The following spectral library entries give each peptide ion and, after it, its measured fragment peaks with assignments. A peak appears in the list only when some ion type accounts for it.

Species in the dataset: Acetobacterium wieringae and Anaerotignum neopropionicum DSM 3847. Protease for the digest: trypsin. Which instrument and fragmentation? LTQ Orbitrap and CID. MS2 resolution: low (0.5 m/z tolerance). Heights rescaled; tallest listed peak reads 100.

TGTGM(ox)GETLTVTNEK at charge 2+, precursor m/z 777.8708
- mz = 768.85 | y = 100 | annotation = prec-H2O++
- mz = 491.21 | y = 83 | annotation = y_4+
- mz = 905.47 | y = 67 | annotation = y_8+
- mz = 1091.42 | y = 67 | annotation = y_10+
- mz = 691.37 | y = 64 | annotation = y_6+
- mz = 1046.37 | y = 36 | annotation = b_11-H2O+
- mz = 804.49 | y = 35 | annotation = y_7+
- mz = 590.42 | y = 33 | annotation = y_5+
- mz = 689.79 | y = 30 | annotation = y_13-H2O++
- mz = 846.31 | y = 29 | annotation = b_9-H2O+
- mz = 698.99 | y = 19 | annotation = y_13++
- mz = 947.30 | y = 18 | annotation = b_10-H2O+
- mz = 390.23 | y = 17 | annotation = y_3+
- mz = 1238.44 | y = 16 | annotation = y_11+
- mz = 751.23 | y = 16 | annotation = b_8+
- mz = 648.26 | y = 16 | annotation = y_12++
- mz = 446.17 | y = 15 | annotation = b_5-H2O+
- mz = 632.39 | y = 14 | annotation = b_7-H2O+
- mz = 1295.56 | y = 14 | annotation = y_12+
- mz = 733.26 | y = 13 | annotation = b_8-H2O+
- mz = 1034.56 | y = 11 | annotation = y_9+
- mz = 1064.31 | y = 11 | annotation = b_11+
- mz = 1408.40 | y = 9 | annotation = b_14+
- mz = 1092.60 | y = 8 | annotation = y_10+ 13C
- mz = 906.55 | y = 8 | annotation = y_8+ 13C
- mz = 1147.49 | y = 8 | annotation = b_12-H2O+
- mz = 474.33 | y = 8 | annotation = y_4-NH3+
- mz = 492.20 | y = 7 | annotation = y_4+ 13C
- mz = 718.30 | y = 6 | annotation = y_14-H2O++
- mz = 1073.57 | y = 6 | annotation = y_10-H2O+
- mz = 727.43 | y = 6 | annotation = y_14++
- mz = 864.32 | y = 6 | annotation = b_9+
- mz = 276.24 | y = 5 | annotation = y_2+
- mz = 650.39 | y = 5 | annotation = b_7+
- mz = 373.18 | y = 4 | annotation = y_3-NH3+
- mz = 805.52 | y = 4 | annotation = y_7+ 13C
Match probability: 0.99

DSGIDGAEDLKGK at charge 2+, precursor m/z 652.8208
- mz = 932.42 | y = 100 | annotation = y_9+
- mz = 595.52 | y = 90 | annotation = y_12++
- mz = 817.35 | y = 89 | annotation = y_8+
- mz = 644.16 | y = 68 | annotation = prec-H2O++
- mz = 552.03 | y = 33 | annotation = y_11++
- mz = 689.45 | y = 22 | annotation = y_6+
- mz = 488.12 | y = 19 | annotation = b_5+
- mz = 242.11 | y = 17 | annotation = b_3-H2O+
- mz = 445.40 | y = 16 | annotation = y_4+
- mz = 560.47 | y = 13 | annotation = y_5+
- mz = 933.44 | y = 11 | annotation = y_9+ 13C
- mz = 470.26 | y = 11 | annotation = b_5-H2O+
- mz = 760.41 | y = 10 | annotation = y_7+
- mz = 523.43 | y = 9 | annotation = y_10++
- mz = 955.28 | y = 9 | annotation = b_10-H2O+
- mz = 914.51 | y = 9 | annotation = y_9-H2O+
- mz = 345.27 | y = 8 | annotation = a_4+ or y_6++
- mz = 860.34 | y = 8 | annotation = b_9+
- mz = 818.34 | y = 8 | annotation = y_8+ 13C
- mz = 973.46 | y = 8 | annotation = b_10+
- mz = 259.97 | y = 8 | annotation = b_3+
- mz = 373.18 | y = 6 | annotation = b_4+
- mz = 204.03 | y = 6 | annotation = y_2+
- mz = 409.38 | y = 5 | annotation = y_8++
- mz = 727.21 | y = 5 | annotation = b_8-H2O+
- mz = 545.24 | y = 4 | annotation = b_6+
- mz = 671.39 | y = 4 | annotation = y_6-H2O+
- mz = 616.40 | y = 3 | annotation = b_7+
- mz = 761.36 | y = 3 | annotation = y_7+ 13C
- mz = 1158.55 | y = 3 | annotation = b_12+
- mz = 332.38 | y = 3 | annotation = y_3+
Match probability: 0.99